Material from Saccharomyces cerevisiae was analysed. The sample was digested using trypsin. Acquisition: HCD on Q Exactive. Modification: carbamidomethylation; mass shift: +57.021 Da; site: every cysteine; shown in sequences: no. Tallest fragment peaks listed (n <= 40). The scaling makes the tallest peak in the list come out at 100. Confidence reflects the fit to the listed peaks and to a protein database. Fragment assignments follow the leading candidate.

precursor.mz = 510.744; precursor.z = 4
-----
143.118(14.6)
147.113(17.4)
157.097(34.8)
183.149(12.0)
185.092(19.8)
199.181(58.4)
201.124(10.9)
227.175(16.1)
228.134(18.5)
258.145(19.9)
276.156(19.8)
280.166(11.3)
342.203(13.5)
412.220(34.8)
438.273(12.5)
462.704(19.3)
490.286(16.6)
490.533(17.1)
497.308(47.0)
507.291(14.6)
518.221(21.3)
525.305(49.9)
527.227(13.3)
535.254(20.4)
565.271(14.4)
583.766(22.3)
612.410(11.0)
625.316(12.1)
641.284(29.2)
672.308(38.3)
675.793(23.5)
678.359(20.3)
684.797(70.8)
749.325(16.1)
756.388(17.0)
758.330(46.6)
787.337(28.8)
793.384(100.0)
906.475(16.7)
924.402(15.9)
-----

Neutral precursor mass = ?
Result 2038.947 Da; calc: (m/z − 1.00728) × 4.

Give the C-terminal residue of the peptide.
Lysine [K].

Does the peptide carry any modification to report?
Yes. The peptide carries the following: deamidation on N13.

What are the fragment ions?
m/z 147.113: y1+ +K
m/z 276.156: y2+ +E
m/z 535.254: y4+ +CV
m/z 672.308: y5+ +H
m/z 787.337: y6+ +N[Deamidated]
m/z 924.402: y7+ +H
m/z 462.704: y7++
m/z 527.227: y8++ +E
m/z 583.766: y9++ +I
m/z 641.284: y10++ +D
m/z 684.797: y11++ +S
m/z 758.330: y12++ +F
m/z 185.092: b2+ +SP
m/z 412.220: b5+ +LGG
m/z 525.305: b6+ +I
m/z 258.145: y2-H2O+
m/z 675.793: y11-H2O++
m/z 749.325: y12-H2O++
m/z 280.166: b3-H2O+
m/z 507.291: b6-H2O+
m/z 157.097: a2+
m/z 497.308: a6+
m/z 228.134: internal-LGG
m/z 438.273: internal-PLGGI

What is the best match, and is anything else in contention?
1) SPLGGIFSDIEHN[Deamidated]HCVEK [98%]

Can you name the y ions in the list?
y1, y2, y4, y5, y6, y7, y8, y9, y10, y11 and y12.

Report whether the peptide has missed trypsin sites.
No.

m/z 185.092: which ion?
Ion: b2+. m/z: 185.092. Corresponds to the first 2 residues (SP), charge 1+.